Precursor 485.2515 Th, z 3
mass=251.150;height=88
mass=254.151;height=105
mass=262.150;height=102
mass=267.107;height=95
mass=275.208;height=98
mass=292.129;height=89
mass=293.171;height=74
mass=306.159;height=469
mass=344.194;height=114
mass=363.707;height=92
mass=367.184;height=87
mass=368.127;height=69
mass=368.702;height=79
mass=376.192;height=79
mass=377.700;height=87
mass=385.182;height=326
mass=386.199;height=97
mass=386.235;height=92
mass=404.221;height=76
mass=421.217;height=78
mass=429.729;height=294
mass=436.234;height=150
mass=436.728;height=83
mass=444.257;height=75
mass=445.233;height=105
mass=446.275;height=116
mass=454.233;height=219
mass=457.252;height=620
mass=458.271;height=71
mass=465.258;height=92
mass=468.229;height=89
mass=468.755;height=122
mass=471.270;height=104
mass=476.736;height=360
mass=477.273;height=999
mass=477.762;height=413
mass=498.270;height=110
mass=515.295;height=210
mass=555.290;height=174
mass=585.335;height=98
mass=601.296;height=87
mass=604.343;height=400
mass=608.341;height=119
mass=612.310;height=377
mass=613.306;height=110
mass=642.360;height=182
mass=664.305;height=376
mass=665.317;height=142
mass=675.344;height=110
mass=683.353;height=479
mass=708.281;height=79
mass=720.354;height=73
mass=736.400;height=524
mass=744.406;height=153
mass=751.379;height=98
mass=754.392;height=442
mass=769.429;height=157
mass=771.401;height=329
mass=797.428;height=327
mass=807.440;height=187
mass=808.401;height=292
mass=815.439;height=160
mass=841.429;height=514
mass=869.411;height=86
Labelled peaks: y3+ +TQH 385.182 | y4+ +I 498.270 | y5+ +G 555.290 | y6+ +G 612.310 | y7+ +A 683.353 | y9+ +GE 869.411 | b4+ 386.235 | b6+ +AQ 585.335 | b6++ 293.171 | b7+ +G 642.360 | b8+ +E 771.401 | b8++ 386.199 | y2-NH3+ 267.107
Proposed sequence: KASVAQGEAGGITQH
Conf.: 99%
Mods: none | Chemical formula: C60H100N20O22 | Calculated monoisotopic mass: 1452.7321 Da | Explained intensity: 20% | Backbone bonds with an ion: 8 of 14 | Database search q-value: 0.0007 | Protein's organism: Myxococcus xanthus | Observed mass: 1452.733 Da | Order taken from the database: K1-V4, A5-Q6, T13-H15

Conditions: Sample source (organism): Myxococcus xanthus. Recorded for this sample: material: cells; treatment: biotin 100 µM and cephalexin 35 µg/ml; time: 4 h; medium: 1% CTT liquid medium; extract: streptavidin enrichment of biotinylated proteins, on-bead tryptic digest. Enzyme used for proteolysis: trypsin. Acquisition: HCD on Orbitrap Exploris 480.